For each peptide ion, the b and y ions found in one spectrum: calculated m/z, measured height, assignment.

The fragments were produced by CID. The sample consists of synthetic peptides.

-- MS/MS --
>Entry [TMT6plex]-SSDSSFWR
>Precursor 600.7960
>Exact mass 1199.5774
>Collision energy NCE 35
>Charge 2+
175.119 = 3 y1
317.202 = 3 b1
361.198 = 2 y2
404.234 = 4 b2
508.267 = 3 y3
519.261 = 95 b3
595.299 = 2 y4
606.293 = 1 b4
682.331 = 100 y5
693.325 = 13 b5
797.358 = 5 y6
840.394 = 43 b6
884.390 = 8 y7
1026.473 = 17 b7

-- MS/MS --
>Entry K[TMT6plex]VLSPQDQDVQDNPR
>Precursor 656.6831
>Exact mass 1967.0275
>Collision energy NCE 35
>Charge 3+
272.172 = 18 y2
315.154 = 5 y5²⁺
329.228 = 5 b4²⁺
377.755 = 5 b5²⁺
386.215 = 36 y3
422.201 = 3 y7²⁺
441.784 = 31 b6²⁺
457.334 = 33 b2
486.231 = 10 y8²⁺
499.298 = 100 b7²⁺
501.242 = 28 y4
543.744 = 10 y9²⁺
563.327 = 26 b8²⁺
570.418 = 26 b3
607.773 = 33 y10²⁺
620.840 = 97 b9²⁺
629.300 = 82 y5
670.375 = 18 b10²⁺
699.816 = 8 y12²⁺
728.369 = 33 y6
734.404 = 18 b11²⁺
754.502 = 5 b5
756.358 = 13 y13²⁺
791.917 = 54 b12²⁺
805.892 = 8 y14²⁺
843.396 = 38 y7
848.939 = 26 b13²⁺
882.561 = 5 b6
897.465 = 18 b14²⁺
971.454 = 21 y8
997.588 = 8 b7
1086.481 = 23 y9

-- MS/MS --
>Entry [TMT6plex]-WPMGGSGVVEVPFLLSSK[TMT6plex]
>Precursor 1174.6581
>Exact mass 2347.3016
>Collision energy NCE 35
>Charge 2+
376.276 = 4 y1
416.250 = 14 b1
463.308 = 5 y2
550.340 = 14 y3
644.343 = 4 b3
663.424 = 9 y4
701.364 = 3 b4
758.386 = 4 b5
776.508 = 7 y5
795.969 = 2 y13²⁺
845.418 = 4 b6
902.439 = 8 b7
923.576 = 2 y6
967.037 = 6 y17²⁺
1001.508 = 16 b8
1020.629 = 100 y7
1100.576 = 13 b9
1119.698 = 22 y8
1229.619 = 32 b10
1248.740 = 18 y9
1328.687 = 40 b11
1347.808 = 18 y10
1446.877 = 3 y11
1503.898 = 6 y12
1572.808 = 3 b13
1590.930 = 3 y13
1647.952 = 3 y14
1685.892 = 4 b14
1704.973 = 5 y15
1798.976 = 5 b15
1836.014 = 1 y16
1886.008 = 1 b16
1933.067 = 26 y17

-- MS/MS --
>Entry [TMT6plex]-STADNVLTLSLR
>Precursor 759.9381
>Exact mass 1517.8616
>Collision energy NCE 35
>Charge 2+
288.203 = 2 y2
317.202 = 9 b1
375.235 = 4 y3
418.250 = 8 b2
488.319 = 6 y4
489.287 = 9 b3
589.367 = 10 y5
604.314 = 90 b4
702.451 = 15 y6
718.357 = 28 b5
801.519 = 7 y7
817.425 = 36 b6
915.562 = 100 y8
930.509 = 25 b7
1030.589 = 14 y9
1031.557 = 16 b8
1101.626 = 14 y10
1144.641 = 6 b9
1202.674 = 19 y11
1231.673 = 7 b10
1344.757 = 7 b11

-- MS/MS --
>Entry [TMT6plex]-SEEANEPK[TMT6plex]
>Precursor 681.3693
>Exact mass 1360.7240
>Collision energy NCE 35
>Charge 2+
317.202 = 6 b1
358.711 = 14 y4²⁺
376.276 = 15 y1
446.245 = 15 b2
458.750 = 5 y6²⁺
473.328 = 100 y2
575.287 = 16 b3
602.371 = 7 y3
646.325 = 10 b4
716.414 = 6 y4
760.367 = 20 b5
787.451 = 16 y5
889.410 = 83 b6
916.494 = 9 y6
986.463 = 16 b7
1045.536 = 6 y7

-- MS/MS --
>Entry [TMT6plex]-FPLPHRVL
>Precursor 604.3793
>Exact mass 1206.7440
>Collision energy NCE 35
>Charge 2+
231.170 = 2 y2
377.239 = 43 b1
387.271 = 2 y3
411.247 = 5 b5²⁺
416.264 = 1 y7²⁺
474.291 = 3 b2
489.298 = 33 b6²⁺
524.330 = 6 y4
538.832 = 15 b7²⁺
587.375 = 26 b3
621.383 = 16 y5
684.428 = 2 b4
734.467 = 2 y6
821.487 = 6 b5
831.520 = 100 y7

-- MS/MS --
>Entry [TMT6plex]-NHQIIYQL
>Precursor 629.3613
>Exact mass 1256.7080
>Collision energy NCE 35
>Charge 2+
260.160 = 5 y2
361.711 = 15 b4²⁺
418.253 = 36 b5²⁺
423.224 = 10 y3
481.272 = 4 b2
499.785 = 28 b6²⁺
536.308 = 3 y4
563.814 = 100 b7²⁺
609.331 = 5 b3
722.415 = 18 b4
835.499 = 39 b5
998.562 = 20 b6

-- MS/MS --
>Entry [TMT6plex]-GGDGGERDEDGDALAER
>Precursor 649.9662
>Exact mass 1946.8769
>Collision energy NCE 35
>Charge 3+
287.192 = 2 b1
344.213 = 1 b2
375.199 = 2 y3
459.240 = 56 b3
487.230 = 15 b8²⁺
488.283 = 2 y4
516.262 = 3 b4
551.752 = 10 b9²⁺
559.320 = 45 y5
573.283 = 6 b5
609.265 = 88 b10²⁺
623.787 = 11 y11²⁺
637.776 = 2 b11²⁺
674.347 = 3 y6
688.308 = 1 y12²⁺
695.289 = 71 b12²⁺
702.326 = 9 b6
731.368 = 49 y7
745.329 = 100 y14²⁺
787.350 = 7 b14²⁺
822.869 = 7 b15²⁺
846.395 = 7 y8
887.390 = 15 b16²⁺
975.438 = 5 y9
1090.465 = 3 y10

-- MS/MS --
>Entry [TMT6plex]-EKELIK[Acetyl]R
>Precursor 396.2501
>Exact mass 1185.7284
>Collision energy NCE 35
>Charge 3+
173.116 = 4 y2²⁺
175.119 = 43 y1
229.658 = 7 y3²⁺
244.158 = 5 b2²⁺
286.200 = 15 y4²⁺
308.679 = 38 b3²⁺
345.224 = 64 y2
359.213 = 22 b1
365.221 = 70 b4²⁺
414.769 = 15 y6²⁺
421.763 = 10 b5²⁺
458.309 = 73 y3
487.308 = 44 b2
506.816 = 100 b6²⁺
571.393 = 38 y4
616.350 = 18 b3
700.435 = 6 y5
729.434 = 4 b4

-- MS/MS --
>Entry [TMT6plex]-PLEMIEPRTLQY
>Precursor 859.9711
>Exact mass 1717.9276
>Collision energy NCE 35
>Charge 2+
440.307 = 6 b2
569.350 = 21 b3
598.339 = 5 b8²⁺
640.321 = 2 y10²⁺
648.863 = 2 b9²⁺
696.863 = 1 y11²⁺
700.390 = 16 b4
705.405 = 4 b10²⁺
769.434 = 15 b11²⁺
777.425 = 100 y6
813.474 = 19 b5
906.468 = 7 y7
942.517 = 82 b6
1019.552 = 7 y8
1150.593 = 17 y9
1279.635 = 8 y10
1392.719 = 3 y11

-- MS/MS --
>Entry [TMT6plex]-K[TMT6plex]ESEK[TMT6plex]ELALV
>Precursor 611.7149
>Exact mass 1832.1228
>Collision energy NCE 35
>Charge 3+
231.170 = 5 y2
358.739 = 23 b2²⁺
402.255 = 5 b3²⁺
466.776 = 18 b4²⁺
587.428 = 9 b1
645.405 = 9 b5²⁺
709.927 = 18 b6²⁺
716.471 = 5 b2
766.469 = 23 b7²⁺
801.987 = 100 b8²⁺
803.503 = 18 b3
858.529 = 18 b9²⁺
901.592 = 5 y6
1117.667 = 5 y8

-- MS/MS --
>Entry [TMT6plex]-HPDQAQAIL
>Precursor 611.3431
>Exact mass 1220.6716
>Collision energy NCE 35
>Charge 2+
367.229 = 8 b1
444.282 = 1 y4
453.735 = 14 b6²⁺
489.254 = 100 b7²⁺
545.796 = 49 b8²⁺
579.309 = 22 b3
643.377 = 2 y6
707.367 = 2 b4
778.405 = 2 b5
855.457 = 7 y8
906.463 = 2 b6
977.500 = 3 b7